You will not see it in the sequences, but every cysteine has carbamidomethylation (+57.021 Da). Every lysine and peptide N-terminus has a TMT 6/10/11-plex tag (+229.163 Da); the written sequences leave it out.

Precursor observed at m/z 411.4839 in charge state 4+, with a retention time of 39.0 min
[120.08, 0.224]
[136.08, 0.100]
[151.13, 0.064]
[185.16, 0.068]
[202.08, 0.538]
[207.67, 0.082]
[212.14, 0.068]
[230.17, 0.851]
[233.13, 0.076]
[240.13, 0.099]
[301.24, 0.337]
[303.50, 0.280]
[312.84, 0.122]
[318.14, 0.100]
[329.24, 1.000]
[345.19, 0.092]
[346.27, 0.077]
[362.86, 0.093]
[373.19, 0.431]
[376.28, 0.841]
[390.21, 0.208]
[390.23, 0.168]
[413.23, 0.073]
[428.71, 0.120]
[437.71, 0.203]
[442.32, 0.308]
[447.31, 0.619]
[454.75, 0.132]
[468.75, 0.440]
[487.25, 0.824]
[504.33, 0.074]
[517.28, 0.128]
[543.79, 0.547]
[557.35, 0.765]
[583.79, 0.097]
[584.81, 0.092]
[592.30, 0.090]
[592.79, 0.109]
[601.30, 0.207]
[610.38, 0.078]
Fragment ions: 136.08 [imm. Y], 230.17 [intact tag], 301.24 [a1], 329.24 [b1], 376.28 [y1], 428.71 [y5-H2O++], 437.71 [y5++], 442.32 [b2], 447.31 [y2], 487.25 [y6++], 543.79 [y7++], 557.35 [b3], 592.30 [y8-H2O++], 592.79 [y8-NH3++], 601.30 [y8++], 610.38 [y3]
Top hit: VIDLVEPYAK + a calcium ion in place of two protons (+37.947 Da) (site open)
Confidence: 90%
Protein: ATP synthase subunit beta (atpD, A0A1Z3W0T5)

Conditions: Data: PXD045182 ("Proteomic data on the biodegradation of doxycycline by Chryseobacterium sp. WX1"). Sample from Chryseobacterium sp. P567. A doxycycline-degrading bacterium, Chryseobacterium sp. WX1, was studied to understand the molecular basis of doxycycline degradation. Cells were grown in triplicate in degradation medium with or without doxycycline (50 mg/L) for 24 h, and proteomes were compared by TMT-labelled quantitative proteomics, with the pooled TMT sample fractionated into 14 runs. Recorded for this sample: strain: WX1; material: cells; time: 24 h; medium: doxycycline degradation medium. Proteins were cut into peptides with trypsin. Instrument and fragmentation method: Orbitrap Exploris 480, HCD.